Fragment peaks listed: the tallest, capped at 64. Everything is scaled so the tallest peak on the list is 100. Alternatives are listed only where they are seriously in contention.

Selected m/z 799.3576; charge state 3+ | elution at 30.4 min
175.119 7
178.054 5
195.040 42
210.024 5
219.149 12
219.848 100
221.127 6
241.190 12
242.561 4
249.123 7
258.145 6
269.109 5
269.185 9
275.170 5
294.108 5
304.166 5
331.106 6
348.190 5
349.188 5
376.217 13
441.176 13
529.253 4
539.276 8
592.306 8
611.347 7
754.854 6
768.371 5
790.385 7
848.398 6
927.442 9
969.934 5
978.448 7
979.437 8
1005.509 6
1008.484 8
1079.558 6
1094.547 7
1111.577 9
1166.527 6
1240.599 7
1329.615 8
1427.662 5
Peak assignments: 195.04 b2 | 258.15 y2-NH3 | 275.17 y2 | 294.11 b3 | 348.19 internal VFT | 376.22 y3 | 441.18 b4 | 539.28 y4 | 754.85 y12++ | 790.39 y6 | 927.44 y7 | 969.93 y16-NH3++ | 978.45 y16++ | 1094.55 y9-NH3 | 1111.58 y9 | 1240.60 y10
Top candidate: GDVFTC[Carbamidomethyl]SVMHEALHNHYTQK, carrying a sodium ion in place of a proton (+21.982 Da) at an undetermined site
Probability: 90%
Runners-up: none close

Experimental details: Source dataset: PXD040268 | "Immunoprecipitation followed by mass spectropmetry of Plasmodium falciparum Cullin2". The origin of the sample is Plasmodium falciparum 3D7. Conditions of this sample: material: asexual blood-stage parasites (saponin-isolated); extract: anti-HA immunoprecipitate. Protease: trypsin. Instrument: Q Exactive HF, HCD.